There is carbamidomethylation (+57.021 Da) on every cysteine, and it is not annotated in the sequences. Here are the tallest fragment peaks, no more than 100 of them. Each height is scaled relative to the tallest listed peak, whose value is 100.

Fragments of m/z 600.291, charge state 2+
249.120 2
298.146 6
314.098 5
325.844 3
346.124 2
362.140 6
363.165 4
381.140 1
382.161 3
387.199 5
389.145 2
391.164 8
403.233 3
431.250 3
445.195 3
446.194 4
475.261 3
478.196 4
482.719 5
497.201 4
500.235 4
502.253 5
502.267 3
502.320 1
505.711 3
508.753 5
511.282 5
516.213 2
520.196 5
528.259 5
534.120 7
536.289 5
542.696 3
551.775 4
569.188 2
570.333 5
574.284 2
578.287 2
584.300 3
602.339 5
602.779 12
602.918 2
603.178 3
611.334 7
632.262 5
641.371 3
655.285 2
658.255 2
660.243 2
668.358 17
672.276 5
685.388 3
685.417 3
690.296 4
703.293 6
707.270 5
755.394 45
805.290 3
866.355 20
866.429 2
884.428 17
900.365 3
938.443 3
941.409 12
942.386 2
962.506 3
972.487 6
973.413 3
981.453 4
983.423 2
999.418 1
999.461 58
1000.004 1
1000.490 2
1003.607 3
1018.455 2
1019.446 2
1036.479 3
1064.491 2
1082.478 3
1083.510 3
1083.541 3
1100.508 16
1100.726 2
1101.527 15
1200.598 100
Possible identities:
1) VTN[Deamidated]ESGTYSLK (confidence 0.99)
Monoisotopic mass: 1198.5717 Da
Explained intensity: 32%
Cleavages seen: 7 of 10
Organism: Caulobacter vibrioides
Measured neutral mass: 1198.567 Da
Fragment annotation: 611.334 y5 | 668.358 y6 | 755.394 y7 | 884.428 y8 | 999.461 y9 | 500.235 y9 2+ | 1100.508 y10 | 445.195 b4 | 690.296 b7 | 866.429 y8-H2O | 981.453 y9-H2O | 672.276 b7-H2O | 346.124 internal-TN[Deamidated]E

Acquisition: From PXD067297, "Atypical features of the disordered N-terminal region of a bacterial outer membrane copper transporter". Source species: Caulobacter vibrioides NA1000. Conditions of this sample: strain: NA1000; medium: PYE. Protein cleavage by trypsin. The instrument used was timsTOF Pro.